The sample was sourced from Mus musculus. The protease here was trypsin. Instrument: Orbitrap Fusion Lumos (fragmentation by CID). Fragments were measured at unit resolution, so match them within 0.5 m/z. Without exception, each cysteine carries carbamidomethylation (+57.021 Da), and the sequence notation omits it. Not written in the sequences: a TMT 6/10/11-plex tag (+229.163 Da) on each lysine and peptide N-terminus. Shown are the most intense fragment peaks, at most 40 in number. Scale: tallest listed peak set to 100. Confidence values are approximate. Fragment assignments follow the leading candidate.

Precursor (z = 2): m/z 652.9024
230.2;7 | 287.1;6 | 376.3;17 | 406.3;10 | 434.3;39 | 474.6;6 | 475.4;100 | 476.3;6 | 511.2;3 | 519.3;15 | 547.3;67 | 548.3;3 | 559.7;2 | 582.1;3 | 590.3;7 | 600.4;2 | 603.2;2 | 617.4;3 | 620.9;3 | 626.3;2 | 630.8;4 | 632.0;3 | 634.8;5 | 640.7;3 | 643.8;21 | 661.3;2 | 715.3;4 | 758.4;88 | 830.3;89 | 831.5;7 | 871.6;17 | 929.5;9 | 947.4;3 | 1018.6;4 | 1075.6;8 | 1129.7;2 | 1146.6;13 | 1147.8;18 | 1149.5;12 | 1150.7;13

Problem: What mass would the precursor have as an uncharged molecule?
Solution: A neutral mass of 1303.790 Da follows from (m/z − 1.00728) × 2.

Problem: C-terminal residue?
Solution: Lysine (K)

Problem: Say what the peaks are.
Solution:
y1+ +K 376.3
y2+ +V 475.4
y3+ +D 590.3
y4+ +A 661.3
y5+ +P 758.4
y6+ +L 871.6
y7+ +F 1018.6
b1+ +G 287.1
b2+ +F 434.3
b3+ +L 547.3
b5+ +PA 715.3
b6+ +D 830.3
b7+ +V 929.5
b4-H2O+ 626.3
a2+ 406.3
a3+ 519.3
p-H2O++ 643.8
y2+ isotope 476.3
b3+ isotope 548.3
b6+ isotope 831.5

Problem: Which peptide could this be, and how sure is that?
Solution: GFLPADVK
Reliability: confident
Also possible: n/a

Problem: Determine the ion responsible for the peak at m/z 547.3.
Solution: m/z 547.3, ion b3+, the first 3 residues (GFL), charge 1+.

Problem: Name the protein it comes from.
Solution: Carboxylesterase 1F (Ces1f, Q91WU0), residues 363 to 370.

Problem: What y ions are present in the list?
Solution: y1, y2, y3, y4, y5, y6 and y7.

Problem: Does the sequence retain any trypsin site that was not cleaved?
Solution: Missed sites: 0.